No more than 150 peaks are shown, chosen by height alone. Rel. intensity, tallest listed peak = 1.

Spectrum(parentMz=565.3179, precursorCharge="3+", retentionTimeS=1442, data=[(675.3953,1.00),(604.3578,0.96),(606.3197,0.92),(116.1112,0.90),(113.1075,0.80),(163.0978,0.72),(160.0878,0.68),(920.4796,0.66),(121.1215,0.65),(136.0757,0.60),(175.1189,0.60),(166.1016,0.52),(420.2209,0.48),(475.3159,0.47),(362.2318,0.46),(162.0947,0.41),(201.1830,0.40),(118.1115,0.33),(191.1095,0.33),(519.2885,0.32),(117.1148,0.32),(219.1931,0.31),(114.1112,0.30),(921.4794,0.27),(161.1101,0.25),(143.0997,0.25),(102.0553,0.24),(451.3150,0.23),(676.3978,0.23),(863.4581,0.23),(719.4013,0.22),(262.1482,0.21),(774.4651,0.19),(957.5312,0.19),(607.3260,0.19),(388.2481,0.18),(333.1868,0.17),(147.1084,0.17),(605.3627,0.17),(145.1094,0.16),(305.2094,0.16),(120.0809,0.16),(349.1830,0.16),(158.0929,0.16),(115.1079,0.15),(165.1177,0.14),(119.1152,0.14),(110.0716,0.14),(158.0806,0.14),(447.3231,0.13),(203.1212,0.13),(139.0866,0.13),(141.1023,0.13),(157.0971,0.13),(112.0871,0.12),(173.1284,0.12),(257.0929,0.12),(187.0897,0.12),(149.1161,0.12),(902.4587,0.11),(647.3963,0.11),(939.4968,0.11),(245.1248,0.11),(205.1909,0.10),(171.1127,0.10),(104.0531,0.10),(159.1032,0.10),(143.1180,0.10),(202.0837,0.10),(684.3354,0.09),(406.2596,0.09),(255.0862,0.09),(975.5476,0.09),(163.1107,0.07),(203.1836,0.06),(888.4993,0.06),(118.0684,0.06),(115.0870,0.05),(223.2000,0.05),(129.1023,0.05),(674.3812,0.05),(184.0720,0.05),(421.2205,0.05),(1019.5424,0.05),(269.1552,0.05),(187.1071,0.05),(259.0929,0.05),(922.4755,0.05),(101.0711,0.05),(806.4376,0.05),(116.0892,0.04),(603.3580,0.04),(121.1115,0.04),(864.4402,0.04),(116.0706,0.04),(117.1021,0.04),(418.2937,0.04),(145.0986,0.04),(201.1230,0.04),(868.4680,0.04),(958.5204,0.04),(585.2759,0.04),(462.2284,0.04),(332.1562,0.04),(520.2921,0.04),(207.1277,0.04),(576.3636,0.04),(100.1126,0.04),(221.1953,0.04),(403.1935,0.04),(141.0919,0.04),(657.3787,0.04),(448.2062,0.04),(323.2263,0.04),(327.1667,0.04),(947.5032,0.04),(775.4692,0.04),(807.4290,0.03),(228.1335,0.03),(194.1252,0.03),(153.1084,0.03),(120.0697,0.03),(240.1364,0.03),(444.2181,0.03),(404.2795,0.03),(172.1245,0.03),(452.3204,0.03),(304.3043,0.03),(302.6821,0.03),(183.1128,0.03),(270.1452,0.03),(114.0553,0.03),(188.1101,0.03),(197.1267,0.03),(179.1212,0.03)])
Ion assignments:
175.12: y1+
262.15: y2+
349.18: y3+
420.22: y4+
519.29: y5+
606.32: y6+
719.40: y7+
806.44: y8+
863.46: y9+
920.48: y10+
1019.54: y11+
362.23: b1+
475.32: b2+
604.36: b3+
675.40: b4+
774.47: b5+
888.50: b7+
975.55: b8+
158.09: y1-NH3+
245.12: y2-NH3+
332.16: y3-NH3+
403.19: y4-NH3+
902.46: y10-H2O+
657.38: b4-H2O+
957.53: b8-H2O+
447.32: a2+
576.36: a3+
129.10: int(VG-CO)
143.12: int(AV-CO)
157.10: int(VG)
171.11: int(AV)
173.13: int(SL-CO)
183.11: int(SL-H2O)
184.07: int(GGS-H2O)
187.11: int(SV)
201.12: int(SL)
202.08: int(GGS)
228.13: int(AVG)
102.06: imm E
112.09: imm R-NH3
305.21: cleaved tag
113.11: reporter ion
114.11: reporter ion
115.11: reporter ion
116.11: reporter ion
117.10: reporter ion
117.11: reporter ion
118.11: reporter ion
119.12: reporter ion
121.11: reporter ion
121.12: reporter ion
421.22: y4+ isotope
520.29: y5+ isotope
605.36: b3+ isotope
607.33: y6+ isotope
676.40: b4+ isotope
775.47: b5+ isotope
921.48: y10+ isotope
922.48: y10+ 2nd isotope
Peptide call: (+304.21)-GIEAVGGSLSVASSR
Confidence: 0.99
PTMs: an iTRAQ 8-plex tag on the N-terminus | Chemical formula: C64[13C]7H124N21[15N]O25 | Explained intensity: 60% | Cleavages seen: 14 of 14 | Protein's organism: Acanthochromis polyacanthus | Order not shown by the fragments: none

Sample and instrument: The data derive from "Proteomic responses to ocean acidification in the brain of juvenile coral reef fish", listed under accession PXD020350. Organism: Acanthochromis polyacanthus. The proteins underwent trypsin digestion. The measurements were made on Q Exactive HF.